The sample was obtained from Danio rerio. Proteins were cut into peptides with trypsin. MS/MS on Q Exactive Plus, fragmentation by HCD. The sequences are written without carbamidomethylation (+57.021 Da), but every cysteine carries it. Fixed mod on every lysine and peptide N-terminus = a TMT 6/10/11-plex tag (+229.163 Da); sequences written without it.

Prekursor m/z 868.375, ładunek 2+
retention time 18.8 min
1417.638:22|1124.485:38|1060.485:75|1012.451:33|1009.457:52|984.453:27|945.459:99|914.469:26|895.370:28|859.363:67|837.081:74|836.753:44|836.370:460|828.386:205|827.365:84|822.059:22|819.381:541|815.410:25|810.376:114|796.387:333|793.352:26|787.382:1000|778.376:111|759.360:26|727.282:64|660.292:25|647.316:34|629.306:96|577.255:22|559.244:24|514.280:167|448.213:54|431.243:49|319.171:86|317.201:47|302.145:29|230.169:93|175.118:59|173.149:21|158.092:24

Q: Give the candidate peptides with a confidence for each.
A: SNT[Phospho]DSVVM[Oxidation]EESGR
Confidence: 0.99

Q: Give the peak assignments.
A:
y1-NH3 158.092
y1 175.118
whole tag 230.169
y3-NH3 302.145
b1 317.201
y3 319.171
b2 431.243
y4 448.213
b3-H3PO4 514.280
y5-H2O 559.244
y5 577.255
b4-H3PO4 629.306
y6-CH4SO 660.292
b4 727.282
y7-CH4SO 759.360
b6-H3PO4 815.410
parent-H3PO4(2+) 819.381
parent-CH4SO(2+) 836.370
parent-H2O(2+) 859.363
b6-H2O 895.370
b7-H3PO4 914.469
y9-CH4SO 945.459
a7 984.453
y9 1009.457
b7 1012.451
y10-CH4SO 1060.485
y10 1124.485

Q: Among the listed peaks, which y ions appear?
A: y1, y3, y4, y5, y9 and y10.

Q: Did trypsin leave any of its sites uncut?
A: No site was missed.

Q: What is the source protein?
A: Tuberin isoform X2 (tsc2, A0AC58JCF9), residues 1278 to 1290.

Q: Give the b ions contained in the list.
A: b1, b2, b4 and b7.